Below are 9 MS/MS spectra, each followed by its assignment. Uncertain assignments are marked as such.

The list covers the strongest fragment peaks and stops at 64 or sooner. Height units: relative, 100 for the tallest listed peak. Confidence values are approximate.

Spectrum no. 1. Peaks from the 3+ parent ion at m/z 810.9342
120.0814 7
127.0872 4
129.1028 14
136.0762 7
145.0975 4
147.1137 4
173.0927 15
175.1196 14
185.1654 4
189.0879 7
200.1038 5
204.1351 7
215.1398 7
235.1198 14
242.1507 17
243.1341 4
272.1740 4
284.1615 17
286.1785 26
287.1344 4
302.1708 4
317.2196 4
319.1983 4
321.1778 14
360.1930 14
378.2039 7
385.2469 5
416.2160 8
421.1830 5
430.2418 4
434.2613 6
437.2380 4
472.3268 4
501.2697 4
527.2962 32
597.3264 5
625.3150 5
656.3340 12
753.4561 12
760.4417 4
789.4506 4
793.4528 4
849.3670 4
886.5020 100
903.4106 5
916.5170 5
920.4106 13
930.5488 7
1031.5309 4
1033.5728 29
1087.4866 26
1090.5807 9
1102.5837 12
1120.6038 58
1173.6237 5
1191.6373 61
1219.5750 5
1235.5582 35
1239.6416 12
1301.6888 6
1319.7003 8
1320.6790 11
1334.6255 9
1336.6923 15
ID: unidentified

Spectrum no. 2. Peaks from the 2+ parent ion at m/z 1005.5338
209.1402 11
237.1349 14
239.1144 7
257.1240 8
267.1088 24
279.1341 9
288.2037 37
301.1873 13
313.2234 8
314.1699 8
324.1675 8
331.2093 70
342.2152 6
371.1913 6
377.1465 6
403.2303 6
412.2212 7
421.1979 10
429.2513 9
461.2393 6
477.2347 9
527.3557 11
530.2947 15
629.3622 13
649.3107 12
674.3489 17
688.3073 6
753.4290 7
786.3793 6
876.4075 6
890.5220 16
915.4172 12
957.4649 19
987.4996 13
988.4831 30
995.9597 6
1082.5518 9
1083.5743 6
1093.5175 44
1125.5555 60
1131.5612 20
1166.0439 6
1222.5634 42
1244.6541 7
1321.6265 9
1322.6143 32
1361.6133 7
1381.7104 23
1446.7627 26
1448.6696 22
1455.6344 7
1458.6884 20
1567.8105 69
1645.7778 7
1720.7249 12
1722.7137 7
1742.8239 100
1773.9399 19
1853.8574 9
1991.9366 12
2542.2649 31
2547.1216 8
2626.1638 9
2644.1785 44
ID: not identified

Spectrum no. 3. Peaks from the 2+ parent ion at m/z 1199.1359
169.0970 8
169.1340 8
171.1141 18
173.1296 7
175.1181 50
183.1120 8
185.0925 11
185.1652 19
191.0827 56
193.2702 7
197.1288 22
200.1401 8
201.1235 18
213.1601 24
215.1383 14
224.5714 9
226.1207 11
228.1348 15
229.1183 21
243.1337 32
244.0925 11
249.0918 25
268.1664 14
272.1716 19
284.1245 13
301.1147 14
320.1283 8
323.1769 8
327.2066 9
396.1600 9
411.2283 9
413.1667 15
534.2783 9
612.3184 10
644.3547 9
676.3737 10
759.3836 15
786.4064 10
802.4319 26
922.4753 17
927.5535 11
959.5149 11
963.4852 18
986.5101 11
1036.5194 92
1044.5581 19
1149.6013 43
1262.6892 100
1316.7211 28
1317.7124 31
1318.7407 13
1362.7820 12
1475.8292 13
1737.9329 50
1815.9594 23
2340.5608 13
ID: unknown

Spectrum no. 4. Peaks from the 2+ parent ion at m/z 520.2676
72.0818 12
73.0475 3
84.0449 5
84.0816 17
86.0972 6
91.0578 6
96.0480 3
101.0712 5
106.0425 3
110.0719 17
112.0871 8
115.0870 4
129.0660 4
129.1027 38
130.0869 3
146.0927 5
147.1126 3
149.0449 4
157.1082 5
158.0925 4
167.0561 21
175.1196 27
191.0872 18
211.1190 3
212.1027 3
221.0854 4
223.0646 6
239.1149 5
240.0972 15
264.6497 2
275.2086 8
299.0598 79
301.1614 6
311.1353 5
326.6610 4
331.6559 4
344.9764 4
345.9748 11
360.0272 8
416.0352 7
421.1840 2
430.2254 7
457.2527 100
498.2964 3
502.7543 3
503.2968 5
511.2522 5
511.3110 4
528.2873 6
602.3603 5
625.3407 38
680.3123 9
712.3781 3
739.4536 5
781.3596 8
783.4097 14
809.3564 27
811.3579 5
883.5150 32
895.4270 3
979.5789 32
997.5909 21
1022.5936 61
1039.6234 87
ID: QQASPPQQR
Confidence: 0.90
Backbone bonds with an ion: 5 of 8; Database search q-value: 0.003; Order not shown by the fragments: P6-Q8
Annotation:
625.3407	y5
175.1196	y1
240.0972	b2-NH3
783.4097	y7
112.0871	immonium R-NH3
528.2873	y4
157.1082	y1-H2O
84.0449	immonium Q-NH3
101.0712	a1
511.2522	precursor-H2O^2
239.1149	b2-H2O
311.1353	b3-NH3
158.0925	y1-NH3
712.3781	y6
264.6497	y4^2

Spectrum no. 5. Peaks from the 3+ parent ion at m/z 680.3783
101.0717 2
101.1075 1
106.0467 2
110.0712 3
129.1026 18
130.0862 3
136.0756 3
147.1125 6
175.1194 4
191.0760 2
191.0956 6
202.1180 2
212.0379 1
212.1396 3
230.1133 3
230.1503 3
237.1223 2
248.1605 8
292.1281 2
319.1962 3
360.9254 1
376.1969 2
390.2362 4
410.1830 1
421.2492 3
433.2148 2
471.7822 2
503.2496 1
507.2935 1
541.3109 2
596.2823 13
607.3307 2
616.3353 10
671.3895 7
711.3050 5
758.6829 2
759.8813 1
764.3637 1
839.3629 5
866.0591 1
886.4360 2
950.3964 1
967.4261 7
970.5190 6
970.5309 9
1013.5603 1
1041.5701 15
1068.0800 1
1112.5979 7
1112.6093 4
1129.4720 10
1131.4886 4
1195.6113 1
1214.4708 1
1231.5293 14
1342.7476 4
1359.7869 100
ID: no reliable match

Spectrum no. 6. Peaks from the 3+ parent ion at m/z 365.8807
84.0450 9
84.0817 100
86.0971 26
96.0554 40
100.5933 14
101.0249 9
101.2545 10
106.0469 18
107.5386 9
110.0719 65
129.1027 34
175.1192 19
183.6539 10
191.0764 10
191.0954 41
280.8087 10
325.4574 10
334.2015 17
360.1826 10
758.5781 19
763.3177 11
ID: KNHTIEVVR
Confidence: 0.60
Annotation:
84.0817	immonium K-NH3
110.0719	immonium H
86.0971	immonium L/I
175.1192	y1
84.0450	immonium E-H2O

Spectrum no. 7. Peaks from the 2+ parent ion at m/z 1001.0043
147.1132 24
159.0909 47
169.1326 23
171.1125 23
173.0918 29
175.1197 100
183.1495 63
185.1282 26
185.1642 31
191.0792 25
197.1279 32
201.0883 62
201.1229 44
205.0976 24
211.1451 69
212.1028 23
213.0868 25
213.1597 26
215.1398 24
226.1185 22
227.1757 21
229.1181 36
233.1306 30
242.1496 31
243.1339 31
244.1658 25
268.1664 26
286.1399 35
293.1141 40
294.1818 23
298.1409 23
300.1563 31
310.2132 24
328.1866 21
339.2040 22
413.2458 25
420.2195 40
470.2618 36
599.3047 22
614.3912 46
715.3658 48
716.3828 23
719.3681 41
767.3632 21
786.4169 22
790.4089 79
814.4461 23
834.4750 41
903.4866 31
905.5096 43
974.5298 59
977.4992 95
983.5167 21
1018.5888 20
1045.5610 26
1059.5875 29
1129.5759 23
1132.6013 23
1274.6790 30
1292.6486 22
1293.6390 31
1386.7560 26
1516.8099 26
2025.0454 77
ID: no reliable match

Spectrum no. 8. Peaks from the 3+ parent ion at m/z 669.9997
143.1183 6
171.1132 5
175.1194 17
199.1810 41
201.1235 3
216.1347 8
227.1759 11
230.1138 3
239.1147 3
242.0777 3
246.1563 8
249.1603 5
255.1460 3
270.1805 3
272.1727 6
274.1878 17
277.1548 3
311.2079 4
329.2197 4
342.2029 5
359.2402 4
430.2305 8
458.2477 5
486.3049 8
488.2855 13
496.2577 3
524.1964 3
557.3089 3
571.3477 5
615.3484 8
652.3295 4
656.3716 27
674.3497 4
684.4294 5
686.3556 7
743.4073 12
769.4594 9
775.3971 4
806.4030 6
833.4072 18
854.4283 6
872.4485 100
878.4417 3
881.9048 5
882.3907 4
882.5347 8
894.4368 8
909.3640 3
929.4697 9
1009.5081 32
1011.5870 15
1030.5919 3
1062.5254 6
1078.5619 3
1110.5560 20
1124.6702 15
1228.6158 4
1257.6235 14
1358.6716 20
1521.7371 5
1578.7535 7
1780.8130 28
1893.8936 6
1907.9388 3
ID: unknown

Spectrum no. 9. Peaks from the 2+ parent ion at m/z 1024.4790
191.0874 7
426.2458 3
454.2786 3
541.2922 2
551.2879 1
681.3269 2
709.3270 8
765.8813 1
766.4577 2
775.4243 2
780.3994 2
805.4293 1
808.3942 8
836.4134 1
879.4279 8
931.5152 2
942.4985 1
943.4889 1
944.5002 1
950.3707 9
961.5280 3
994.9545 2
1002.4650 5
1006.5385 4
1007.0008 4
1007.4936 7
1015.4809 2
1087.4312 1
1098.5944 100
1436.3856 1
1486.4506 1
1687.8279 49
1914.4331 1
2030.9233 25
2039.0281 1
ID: none found

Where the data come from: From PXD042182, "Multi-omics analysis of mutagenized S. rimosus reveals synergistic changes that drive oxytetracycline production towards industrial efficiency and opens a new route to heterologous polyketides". The sample was prepared from Streptomyces rimosus subsp. rimosus. The enzyme used for digestion was trypsin. Instrument | Q Exactive HF. Fragment peaks have been charge-reduced to 1+ wherever their charge could be determined.